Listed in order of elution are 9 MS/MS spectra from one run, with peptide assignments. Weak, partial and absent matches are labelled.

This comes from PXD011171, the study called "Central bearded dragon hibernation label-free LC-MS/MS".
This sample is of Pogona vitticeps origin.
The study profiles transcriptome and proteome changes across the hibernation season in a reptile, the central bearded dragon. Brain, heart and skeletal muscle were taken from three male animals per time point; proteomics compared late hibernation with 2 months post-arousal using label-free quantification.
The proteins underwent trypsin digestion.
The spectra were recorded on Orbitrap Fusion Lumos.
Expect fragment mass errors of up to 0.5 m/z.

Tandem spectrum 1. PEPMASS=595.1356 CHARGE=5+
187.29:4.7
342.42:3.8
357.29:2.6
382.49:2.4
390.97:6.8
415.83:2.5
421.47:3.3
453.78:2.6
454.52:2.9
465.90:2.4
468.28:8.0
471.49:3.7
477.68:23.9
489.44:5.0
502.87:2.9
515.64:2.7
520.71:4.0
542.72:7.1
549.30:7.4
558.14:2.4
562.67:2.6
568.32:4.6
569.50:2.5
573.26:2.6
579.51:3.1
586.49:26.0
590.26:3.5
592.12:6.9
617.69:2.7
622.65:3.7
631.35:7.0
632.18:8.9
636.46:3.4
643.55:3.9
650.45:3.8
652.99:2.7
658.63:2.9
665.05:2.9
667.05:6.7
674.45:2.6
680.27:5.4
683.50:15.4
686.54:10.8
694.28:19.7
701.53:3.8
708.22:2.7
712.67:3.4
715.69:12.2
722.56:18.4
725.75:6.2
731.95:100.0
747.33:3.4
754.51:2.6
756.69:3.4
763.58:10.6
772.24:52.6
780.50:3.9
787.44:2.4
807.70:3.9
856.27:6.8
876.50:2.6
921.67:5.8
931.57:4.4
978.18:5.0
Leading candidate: GHRPHYKKQEPAPSLRPVLPPPSGGIR - 0.90
Organism: Pogona vitticeps
Assignments:
489.44 → y5
586.49 → y6
683.50 → y7
715.69 → b12++
772.24 → y15++
780.50 → y8

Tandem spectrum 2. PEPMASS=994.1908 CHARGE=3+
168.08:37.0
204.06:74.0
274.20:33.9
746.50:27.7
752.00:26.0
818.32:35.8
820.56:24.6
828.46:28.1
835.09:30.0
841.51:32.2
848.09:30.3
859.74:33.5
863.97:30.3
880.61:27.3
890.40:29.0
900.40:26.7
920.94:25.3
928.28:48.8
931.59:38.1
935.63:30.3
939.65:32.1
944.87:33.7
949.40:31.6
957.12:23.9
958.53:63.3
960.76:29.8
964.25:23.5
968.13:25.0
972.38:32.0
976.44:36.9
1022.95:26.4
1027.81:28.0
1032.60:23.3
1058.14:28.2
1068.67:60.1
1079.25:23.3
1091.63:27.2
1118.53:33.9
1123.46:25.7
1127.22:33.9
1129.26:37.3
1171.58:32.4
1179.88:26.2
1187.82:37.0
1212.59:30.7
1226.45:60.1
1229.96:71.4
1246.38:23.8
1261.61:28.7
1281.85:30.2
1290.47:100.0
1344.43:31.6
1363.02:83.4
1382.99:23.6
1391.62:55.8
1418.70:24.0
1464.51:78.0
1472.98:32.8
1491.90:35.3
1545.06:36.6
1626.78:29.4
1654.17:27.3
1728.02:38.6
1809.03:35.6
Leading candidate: AGSNEAPTPHKAEKAPLNVHLESIQVSR - 0.90
Organism: Pogona vitticeps
Assignments:
746.50 → y13++
752.00 → y20+++
841.51 → y23+++ or b17-H2O++
931.59 → y8
957.12 → b19++
1068.67 → y9
1127.22 → y20++
1226.45 → y22++
1261.61 → y23++
1281.85 → y11
1418.70 → b14
1491.90 → y13

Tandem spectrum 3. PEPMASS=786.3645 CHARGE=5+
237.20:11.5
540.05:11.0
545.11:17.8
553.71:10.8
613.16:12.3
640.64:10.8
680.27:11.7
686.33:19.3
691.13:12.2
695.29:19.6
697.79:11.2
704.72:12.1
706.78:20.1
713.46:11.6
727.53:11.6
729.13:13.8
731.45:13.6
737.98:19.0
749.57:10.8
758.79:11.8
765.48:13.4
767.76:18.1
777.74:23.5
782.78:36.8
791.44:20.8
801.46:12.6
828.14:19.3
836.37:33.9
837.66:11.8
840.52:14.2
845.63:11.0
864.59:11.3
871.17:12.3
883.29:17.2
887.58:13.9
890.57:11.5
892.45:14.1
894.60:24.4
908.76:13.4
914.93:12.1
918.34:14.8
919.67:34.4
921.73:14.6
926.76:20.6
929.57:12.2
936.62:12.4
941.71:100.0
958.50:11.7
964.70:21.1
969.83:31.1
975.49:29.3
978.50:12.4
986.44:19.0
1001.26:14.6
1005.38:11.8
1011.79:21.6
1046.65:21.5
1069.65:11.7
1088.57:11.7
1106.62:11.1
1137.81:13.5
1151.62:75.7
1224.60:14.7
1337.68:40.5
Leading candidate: C[+57.0215]ERC[+57.0215]GKTLTPGGHAEHDGQPYC[+57.0215]HKPC[+57.0215]YGILFGPK - 0.99
Organism: Pogona vitticeps
Assignments:
640.64 → y11++
713.46 → y7-H2O or y18+++
731.45 → y7
782.78 → parent-H2O^5
791.44 → b6
828.14 → b15++
892.45 → b7
894.60 → y8
926.76 → b24+++
941.71 → y25+++
975.49 → y26+++
1005.38 → b8
1011.79 → y17++
1046.65 → b19++ or y28+++
1088.57 → b9-H2O
1106.62 → b9
1137.81 → y19++
1151.62 → y10

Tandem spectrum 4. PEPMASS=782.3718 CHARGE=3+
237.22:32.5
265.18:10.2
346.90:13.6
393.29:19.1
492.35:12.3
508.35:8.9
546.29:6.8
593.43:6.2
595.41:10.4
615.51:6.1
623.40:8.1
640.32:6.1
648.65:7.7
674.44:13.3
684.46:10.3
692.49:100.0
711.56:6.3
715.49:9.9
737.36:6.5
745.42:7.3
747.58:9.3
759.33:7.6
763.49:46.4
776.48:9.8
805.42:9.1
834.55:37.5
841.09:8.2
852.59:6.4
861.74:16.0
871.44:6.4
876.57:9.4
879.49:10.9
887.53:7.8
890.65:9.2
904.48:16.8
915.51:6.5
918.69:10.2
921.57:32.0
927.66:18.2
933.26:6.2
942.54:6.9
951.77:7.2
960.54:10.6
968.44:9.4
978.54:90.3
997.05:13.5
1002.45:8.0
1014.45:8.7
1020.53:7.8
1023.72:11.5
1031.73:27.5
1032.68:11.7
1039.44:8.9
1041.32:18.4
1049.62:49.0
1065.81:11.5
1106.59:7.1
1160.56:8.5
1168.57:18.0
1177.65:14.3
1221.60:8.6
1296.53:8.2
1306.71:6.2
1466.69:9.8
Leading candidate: TYQVMKQC[+57.0215]EQAGSAAPSVFSR - 0.99
Organism: Pogona vitticeps
Assignments:
237.22 → a2
265.18 → b2
346.90 → y6++
393.29 → b3
492.35 → b4
508.35 → y4
595.41 → y5
623.40 → b5
674.44 → y6-H2O
684.46 → b11++
692.49 → y6
745.42 → y7-H2O
747.58 → b13-H2O++
763.49 → y7
776.48 → parent-H2O+++
834.55 → y8
879.49 → b7
904.48 → y9-NH3
918.69 → y17-H2O++
921.57 → y9
927.66 → y17++
978.54 → y10
1039.44 → b8
1041.32 → y19++
1049.62 → y11
1168.57 → b9
1177.65 → y12
1296.53 → b10
1306.71 → y13
1466.69 → y14

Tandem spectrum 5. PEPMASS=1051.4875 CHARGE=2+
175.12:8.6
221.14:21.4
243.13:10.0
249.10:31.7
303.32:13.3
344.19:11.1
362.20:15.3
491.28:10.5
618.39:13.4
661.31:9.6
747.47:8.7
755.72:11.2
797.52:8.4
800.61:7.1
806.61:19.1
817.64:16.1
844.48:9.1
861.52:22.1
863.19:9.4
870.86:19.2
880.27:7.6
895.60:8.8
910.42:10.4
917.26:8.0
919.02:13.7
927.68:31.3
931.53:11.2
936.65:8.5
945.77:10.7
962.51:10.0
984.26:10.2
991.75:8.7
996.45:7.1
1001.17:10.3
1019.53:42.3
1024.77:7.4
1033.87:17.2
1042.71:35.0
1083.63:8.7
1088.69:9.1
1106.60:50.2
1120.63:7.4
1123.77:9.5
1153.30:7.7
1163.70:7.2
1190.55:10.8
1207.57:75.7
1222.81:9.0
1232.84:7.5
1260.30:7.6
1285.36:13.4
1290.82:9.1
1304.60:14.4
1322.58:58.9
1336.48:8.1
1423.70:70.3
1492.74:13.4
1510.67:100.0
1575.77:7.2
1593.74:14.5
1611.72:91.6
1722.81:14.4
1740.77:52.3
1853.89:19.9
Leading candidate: TFLETSTDTSGTNEWEKR - 0.99
Organism: Pogona vitticeps
Assignments:
175.12 → y1
221.14 → a2
249.10 → b2
303.32 → y2
344.19 → b3-H2O
362.20 → b3
491.28 → b4
618.39 → y4
661.31 → b6-H2O
747.47 → y5
755.72 → y13++
797.52 → y14-H2O++
806.61 → y14++
844.48 → y6-NH3
861.52 → y6
870.86 → y15++
895.60 → b8
927.68 → y16++
962.51 → y7
996.45 → b9
1001.17 → y17++
1019.53 → y8
1042.71 → parent-H2O++
1083.63 → b10
1106.60 → y9
1190.55 → y10-NH3
1207.57 → y10
1304.60 → y11-H2O
1322.58 → y11
1423.70 → y12
1492.74 → y13-H2O
1510.67 → y13
1593.74 → y14-H2O
1611.72 → y14
1722.81 → y15-H2O
1740.77 → y15
1853.89 → y16

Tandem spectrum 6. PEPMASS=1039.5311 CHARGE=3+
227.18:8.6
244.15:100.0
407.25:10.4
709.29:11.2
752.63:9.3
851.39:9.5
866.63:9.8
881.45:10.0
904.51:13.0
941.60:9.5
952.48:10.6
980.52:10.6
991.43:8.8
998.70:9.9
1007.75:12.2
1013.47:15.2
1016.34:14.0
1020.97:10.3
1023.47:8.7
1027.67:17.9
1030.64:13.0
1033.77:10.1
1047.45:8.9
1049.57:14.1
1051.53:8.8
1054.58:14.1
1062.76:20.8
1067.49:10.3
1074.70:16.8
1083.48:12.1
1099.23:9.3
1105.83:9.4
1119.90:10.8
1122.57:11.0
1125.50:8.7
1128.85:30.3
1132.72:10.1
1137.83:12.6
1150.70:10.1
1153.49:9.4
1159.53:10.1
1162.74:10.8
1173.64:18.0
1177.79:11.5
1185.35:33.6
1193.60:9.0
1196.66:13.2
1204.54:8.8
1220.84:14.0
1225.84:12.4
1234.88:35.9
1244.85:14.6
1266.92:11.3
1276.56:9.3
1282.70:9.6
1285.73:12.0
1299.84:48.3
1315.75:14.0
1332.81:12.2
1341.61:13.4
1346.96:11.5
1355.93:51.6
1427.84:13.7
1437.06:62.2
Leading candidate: LKKEGGQYGLVAAC[+57.0215]AAGGQGHAMLVELYPQ - 0.90
Organism: Pogona vitticeps
Assignments:
244.15 → y2
407.25 → y3
866.63 → b18++ or b26+++
904.51 → b8
1027.67 → b21++
1033.77 → parent-H2O+++
1074.70 → b10
1128.85 → b23++
1173.64 → b11
1185.35 → b24++
1225.84 → b25-H2O++
1234.88 → b25++
1244.85 → b12
1315.75 → b13
1346.96 → b27-H2O++
1355.93 → b27++
1437.06 → b28++

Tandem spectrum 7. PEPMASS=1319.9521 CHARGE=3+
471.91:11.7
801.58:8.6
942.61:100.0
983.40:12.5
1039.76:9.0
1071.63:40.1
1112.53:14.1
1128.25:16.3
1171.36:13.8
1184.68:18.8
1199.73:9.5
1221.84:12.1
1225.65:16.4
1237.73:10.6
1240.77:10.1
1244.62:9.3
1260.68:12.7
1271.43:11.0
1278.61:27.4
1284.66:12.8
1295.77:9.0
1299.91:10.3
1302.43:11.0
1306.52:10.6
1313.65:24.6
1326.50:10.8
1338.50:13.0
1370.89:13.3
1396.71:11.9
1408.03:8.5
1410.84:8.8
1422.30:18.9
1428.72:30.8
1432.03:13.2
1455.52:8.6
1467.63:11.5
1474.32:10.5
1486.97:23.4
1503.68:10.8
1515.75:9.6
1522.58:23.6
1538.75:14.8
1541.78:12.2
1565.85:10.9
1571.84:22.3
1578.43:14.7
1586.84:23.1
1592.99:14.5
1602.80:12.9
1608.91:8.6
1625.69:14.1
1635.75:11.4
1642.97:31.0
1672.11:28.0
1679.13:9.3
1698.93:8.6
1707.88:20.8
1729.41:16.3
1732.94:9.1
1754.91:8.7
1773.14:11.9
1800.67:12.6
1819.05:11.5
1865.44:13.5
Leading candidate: TQEGEAGLQAMTAQVTSPSGKMSEAEIIEGEDSAYSVR - 0.90
Organism: Pogona vitticeps
Assignments:
942.61 → y27-H2O+++ or y27-NH3+++
983.40 → y9
1112.53 → y10
1128.25 → y21++
1225.65 → y11
1338.50 → y12
1467.63 → y13
1515.75 → b15
1538.75 → y14
1586.84 → y30++
1642.97 → y31++
1672.11 → y32++
1754.91 → y16
1800.67 → y35++ or b18

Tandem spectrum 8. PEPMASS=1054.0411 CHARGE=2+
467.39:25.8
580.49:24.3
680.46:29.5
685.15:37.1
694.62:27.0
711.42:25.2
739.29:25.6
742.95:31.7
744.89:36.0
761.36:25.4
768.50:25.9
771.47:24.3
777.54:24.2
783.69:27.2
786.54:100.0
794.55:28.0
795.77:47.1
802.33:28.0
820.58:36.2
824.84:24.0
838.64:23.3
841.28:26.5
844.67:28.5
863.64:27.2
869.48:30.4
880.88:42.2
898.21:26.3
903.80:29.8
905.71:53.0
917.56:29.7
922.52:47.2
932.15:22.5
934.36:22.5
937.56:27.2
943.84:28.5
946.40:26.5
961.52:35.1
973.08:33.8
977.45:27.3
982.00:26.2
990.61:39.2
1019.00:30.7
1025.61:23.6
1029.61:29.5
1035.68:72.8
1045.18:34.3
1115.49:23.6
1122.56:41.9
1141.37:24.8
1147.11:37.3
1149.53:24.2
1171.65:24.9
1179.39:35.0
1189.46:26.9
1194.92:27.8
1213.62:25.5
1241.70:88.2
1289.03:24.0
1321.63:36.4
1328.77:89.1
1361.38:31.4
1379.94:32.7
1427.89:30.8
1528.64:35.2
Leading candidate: STGADFTVSPNLMPIKQIST - 0.90
Organism: Pogona vitticeps
Assignments:
680.46 → b7
761.36 → b8-H2O
768.50 → y7-H2O
786.54 → y7
838.64 → y15++
917.56 → y8
1045.18 → parent-H2O++
1241.70 → y11
1321.63 → b13
1328.77 → y12
1427.89 → y13

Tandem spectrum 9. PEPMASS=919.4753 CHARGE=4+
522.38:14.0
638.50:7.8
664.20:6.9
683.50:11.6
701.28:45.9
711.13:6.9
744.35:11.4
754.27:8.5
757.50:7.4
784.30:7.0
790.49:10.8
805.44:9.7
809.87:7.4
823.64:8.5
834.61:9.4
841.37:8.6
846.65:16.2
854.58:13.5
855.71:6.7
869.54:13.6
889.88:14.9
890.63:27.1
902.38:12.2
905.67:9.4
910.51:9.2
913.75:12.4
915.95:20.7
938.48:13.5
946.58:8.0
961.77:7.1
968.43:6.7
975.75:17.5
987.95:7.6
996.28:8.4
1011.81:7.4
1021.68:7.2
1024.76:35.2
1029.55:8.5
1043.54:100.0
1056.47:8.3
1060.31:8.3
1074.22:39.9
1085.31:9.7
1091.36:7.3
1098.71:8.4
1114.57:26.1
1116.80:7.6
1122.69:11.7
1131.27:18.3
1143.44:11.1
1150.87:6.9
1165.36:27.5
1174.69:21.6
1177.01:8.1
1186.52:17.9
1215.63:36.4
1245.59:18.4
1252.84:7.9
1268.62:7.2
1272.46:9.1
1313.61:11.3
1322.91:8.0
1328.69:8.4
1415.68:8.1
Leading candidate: YMM[+15.9949]PKGVDPSKVASALSPDGVLSITAPTTGQAALER - 0.45; else YM[+15.9949]MPKGVDPSKVASALSPDGVLSITAPTTGQAALER - 0.40
These differ only in where the modification sits.
Organism: Pogona vitticeps
Assignments under the best match:
522.38 → y10++
744.35 → y7
754.27 → b14++ or b22+++
846.65 → b16++
889.88 → b17++
938.48 → b8 or b18++
946.58 → y9
996.28 → b19++
1024.76 → b20++
1043.54 → y10
1074.22 → b21++
1114.57 → y11
1215.63 → y12
1328.69 → y13
1415.68 → y14 or b28++